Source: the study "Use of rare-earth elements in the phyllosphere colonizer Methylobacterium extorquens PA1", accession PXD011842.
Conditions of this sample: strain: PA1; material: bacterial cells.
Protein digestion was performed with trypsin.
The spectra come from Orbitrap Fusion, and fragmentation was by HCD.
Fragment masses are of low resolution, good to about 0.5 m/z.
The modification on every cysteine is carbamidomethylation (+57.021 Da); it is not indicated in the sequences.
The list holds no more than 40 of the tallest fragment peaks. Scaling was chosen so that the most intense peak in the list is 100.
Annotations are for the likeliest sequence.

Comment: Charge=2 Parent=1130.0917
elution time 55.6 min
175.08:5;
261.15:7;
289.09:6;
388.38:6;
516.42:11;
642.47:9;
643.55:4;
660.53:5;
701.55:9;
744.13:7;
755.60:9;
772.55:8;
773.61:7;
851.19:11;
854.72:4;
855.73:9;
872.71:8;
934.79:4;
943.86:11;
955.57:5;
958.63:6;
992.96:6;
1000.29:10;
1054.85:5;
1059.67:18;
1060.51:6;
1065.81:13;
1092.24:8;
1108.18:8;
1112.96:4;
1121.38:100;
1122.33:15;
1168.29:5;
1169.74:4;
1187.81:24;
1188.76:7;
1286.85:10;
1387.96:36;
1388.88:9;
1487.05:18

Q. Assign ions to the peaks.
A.
261.15  b2
388.38  y3
516.42  y4
642.47  b6-18
660.53  b6
701.55  y6
744.13  y14^2+
755.60  y7-17 or b7-18
772.55  y7
851.19  y16^2+
854.72  b8-18
934.79  y18-18^2+
943.86  y18^2+
955.57  b9-18
958.63  y9
1000.29  y19^2+
1054.85  b10-18
1059.67  y10
1060.51  y10 isotope
1065.81  y20^2+
1121.38  p-18^2+
1169.74  y11-18
1187.81  y11
1188.76  y11 isotope
1286.85  y12
1387.96  y13
1388.88  y13 isotope
1487.05  y14

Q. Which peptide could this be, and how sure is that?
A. EMLGQTLVTVQTGEAGKQVNR
Confidence in the match: firm